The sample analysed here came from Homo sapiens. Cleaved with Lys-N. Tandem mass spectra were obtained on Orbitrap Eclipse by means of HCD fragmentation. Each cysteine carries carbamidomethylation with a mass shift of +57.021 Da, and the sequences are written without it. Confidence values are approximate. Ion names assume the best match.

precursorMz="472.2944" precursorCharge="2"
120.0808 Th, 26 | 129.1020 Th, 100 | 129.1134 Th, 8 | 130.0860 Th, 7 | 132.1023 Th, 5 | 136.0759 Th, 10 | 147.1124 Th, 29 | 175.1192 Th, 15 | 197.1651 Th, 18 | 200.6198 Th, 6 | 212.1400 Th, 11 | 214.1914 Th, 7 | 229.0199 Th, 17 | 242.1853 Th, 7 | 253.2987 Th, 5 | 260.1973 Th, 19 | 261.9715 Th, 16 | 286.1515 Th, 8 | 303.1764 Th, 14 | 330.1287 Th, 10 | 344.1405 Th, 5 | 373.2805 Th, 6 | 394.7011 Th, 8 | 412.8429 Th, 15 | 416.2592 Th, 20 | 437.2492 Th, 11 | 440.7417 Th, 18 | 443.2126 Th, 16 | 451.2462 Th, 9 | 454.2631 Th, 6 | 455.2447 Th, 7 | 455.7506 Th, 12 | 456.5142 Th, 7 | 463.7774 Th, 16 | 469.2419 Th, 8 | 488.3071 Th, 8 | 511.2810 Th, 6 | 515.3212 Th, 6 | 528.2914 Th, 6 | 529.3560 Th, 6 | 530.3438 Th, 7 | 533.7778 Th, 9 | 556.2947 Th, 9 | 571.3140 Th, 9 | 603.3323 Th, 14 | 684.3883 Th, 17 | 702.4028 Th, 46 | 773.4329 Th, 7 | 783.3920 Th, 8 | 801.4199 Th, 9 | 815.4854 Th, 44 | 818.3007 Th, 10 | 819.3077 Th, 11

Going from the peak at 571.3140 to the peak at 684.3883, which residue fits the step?
Gap: 113.0743 | Match: leucine or isoleucine (L/I) | Residue mass: 113.0841

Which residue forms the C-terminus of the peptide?
Lysine, K.

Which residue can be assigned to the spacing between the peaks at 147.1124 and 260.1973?
Here the gap is 113.0849, a match for leucine or isoleucine (L/I) with its residue mass of 113.0841.

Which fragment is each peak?
147.11 -> y1 +K | 260.20 -> y2 +L | 373.28 -> y3 +I | 488.31 -> y4 +D | 603.33 -> y5 +D | 702.40 -> y6 +V | 815.49 -> y7 +L | 242.19 -> b2 +KL | 571.31 -> b5 +VDD | 684.39 -> b6 +I | 129.10 -> y1-H2O | 130.09 -> y1-NH3 | 214.19 -> a2 | 463.78 -> precursor-NH3²⁺ | 330.13 -> int(VDD) | 443.21 -> int(LVDD)

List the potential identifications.
KLVDDILK
Certainty: very high, 99%

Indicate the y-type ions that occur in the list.
y1, y2, y3, y4, y5, y6 and y7.

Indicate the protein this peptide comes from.
Ras-related protein Rab-12 (RAB12, Q6IQ22), residues 199 to 206.

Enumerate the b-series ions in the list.
b2, b5 and b6.

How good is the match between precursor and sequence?
The computed m/z is 472.2948; the error is therefore -0.8 ppm.